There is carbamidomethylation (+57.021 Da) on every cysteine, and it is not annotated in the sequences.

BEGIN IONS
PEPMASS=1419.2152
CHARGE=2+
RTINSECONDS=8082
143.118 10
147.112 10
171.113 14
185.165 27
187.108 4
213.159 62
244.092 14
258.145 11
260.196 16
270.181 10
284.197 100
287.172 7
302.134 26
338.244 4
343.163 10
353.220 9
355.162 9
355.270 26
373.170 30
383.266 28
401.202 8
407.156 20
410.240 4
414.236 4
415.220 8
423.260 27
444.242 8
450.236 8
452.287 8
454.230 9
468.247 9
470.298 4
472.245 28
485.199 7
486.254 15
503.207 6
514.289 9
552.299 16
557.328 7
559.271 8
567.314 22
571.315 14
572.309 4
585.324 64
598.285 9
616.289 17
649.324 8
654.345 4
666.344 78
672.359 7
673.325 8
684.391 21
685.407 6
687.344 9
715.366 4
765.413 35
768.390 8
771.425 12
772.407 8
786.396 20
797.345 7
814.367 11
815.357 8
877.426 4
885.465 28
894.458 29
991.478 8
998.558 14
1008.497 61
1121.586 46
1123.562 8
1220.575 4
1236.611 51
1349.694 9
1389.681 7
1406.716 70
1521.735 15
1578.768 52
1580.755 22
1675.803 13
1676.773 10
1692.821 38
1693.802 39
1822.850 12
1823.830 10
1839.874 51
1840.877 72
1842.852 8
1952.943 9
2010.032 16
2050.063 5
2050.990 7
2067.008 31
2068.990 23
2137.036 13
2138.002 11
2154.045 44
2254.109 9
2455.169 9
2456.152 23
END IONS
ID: IVAVSDVSGGIFNGDGLDINEVNEYIK
ID confidence: 99%
Modifications: none
Calculated monoisotopic mass: 2836.4131 Da
Precursor error: +1.0 ppm
Share of listed intensity explained: 74%
Cleavages seen: 24 of 26
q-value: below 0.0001
Observed mass: 2836.416 Da
Residues whose order the peaks leave open: I1-V2
Fragment annotation:
- int VA-CO, 143.118
- y1+, 147.112
- int VA, 171.113
- a2+, 185.165
- int VS, 187.108
- b2+, 213.159
- int NE, 244.092
- int AVS, 258.145
- y2+, 260.196
- int VAV, 270.181
- b3+, 284.197
- int VSD, 302.134
- int DIN, 343.163
- a4+, 355.270
- int AVSD, 373.170
- b4+, 383.266
- int VSDV, 401.202
- int NEY, 407.156
- y3+, 423.260
- b5-H2O+, 452.287
- b5+, 470.298
- y4+, 552.299
- a6+, 557.328
- b6-H2O+, 567.314
- b6+, 585.324
- y5-NH3+, 649.324
- y5+, 666.344
- b7+, 684.391
- y6+, 765.413
- b8+, 771.425
- y7-NH3+, 877.426
- b10+, 885.465
- y7+, 894.458
- y8-NH3+, 991.478
- b11+, 998.558
- y8+, 1008.497
- y9+, 1121.586
- y10+, 1236.611
- y11+, 1349.694
- y12-NH3+, 1389.681
- y12+, 1406.716
- y13+, 1521.735
- y14+, 1578.768
- y15+, 1692.821
- y16-NH3+, 1822.850
- y16+, 1839.874
- y16+ iso1, 1840.877
- y17+, 1952.943
- y19+, 2067.008
- y20-NH3+, 2137.036
- y20+, 2154.045
- y23+, 2455.169

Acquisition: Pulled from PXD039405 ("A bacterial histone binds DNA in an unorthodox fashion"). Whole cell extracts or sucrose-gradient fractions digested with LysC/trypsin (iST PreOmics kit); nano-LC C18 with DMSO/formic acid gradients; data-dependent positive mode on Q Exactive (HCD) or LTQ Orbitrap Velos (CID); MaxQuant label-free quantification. Sample details: organism: Bdellovibrio bacteriovorus; material: cells; extract: whole cell extract; method: Q Exactive, HCD, 120 min gradient. Proteolytic enzyme: trypsin. Fragmentation method: HCD.